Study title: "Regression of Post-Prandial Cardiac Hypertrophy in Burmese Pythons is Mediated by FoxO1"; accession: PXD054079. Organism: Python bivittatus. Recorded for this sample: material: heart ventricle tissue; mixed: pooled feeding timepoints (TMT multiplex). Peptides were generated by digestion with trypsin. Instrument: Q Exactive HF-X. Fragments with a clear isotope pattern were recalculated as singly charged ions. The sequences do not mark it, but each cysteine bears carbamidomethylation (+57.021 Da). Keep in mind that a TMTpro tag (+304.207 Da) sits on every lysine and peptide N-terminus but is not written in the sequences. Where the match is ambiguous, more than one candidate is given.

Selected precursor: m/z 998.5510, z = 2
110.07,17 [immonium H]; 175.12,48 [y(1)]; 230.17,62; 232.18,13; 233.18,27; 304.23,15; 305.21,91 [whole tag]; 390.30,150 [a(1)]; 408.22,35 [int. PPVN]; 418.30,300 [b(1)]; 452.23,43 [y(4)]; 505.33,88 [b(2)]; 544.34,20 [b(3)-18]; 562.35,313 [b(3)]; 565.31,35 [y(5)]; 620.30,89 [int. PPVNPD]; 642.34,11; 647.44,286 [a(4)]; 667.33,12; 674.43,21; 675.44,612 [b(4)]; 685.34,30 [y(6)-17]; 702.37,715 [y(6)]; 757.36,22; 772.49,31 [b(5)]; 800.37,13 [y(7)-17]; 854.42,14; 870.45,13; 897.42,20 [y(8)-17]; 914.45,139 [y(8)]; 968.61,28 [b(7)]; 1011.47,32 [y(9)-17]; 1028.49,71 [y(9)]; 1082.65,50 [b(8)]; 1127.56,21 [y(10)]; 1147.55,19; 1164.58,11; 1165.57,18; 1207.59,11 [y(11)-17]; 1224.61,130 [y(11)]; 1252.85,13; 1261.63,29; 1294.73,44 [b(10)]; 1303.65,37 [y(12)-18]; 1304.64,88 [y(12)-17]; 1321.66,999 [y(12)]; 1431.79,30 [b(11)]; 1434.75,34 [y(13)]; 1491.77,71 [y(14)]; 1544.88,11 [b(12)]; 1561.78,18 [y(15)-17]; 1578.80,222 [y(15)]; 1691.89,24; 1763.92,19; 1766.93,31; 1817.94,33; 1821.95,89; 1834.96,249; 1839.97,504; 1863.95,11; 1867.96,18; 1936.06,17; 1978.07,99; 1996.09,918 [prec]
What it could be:
1) ISGLPPVNPDHLGGYR, firm, 99%
Mods: only the fixed ones; Formula: C84[13C]7H143N23[15N]2O25; Error: +0.6 ppm; Explained intensity: 81%; Protein: Calcium-binding mitochondrial carrier protein Aralar1 (SLC25A12, A0A9F2QY69); Residues: 626-641; Measured neutral mass: 1995.087 Da; Order not fixed by the main ion series: P9-D10, G13-Y15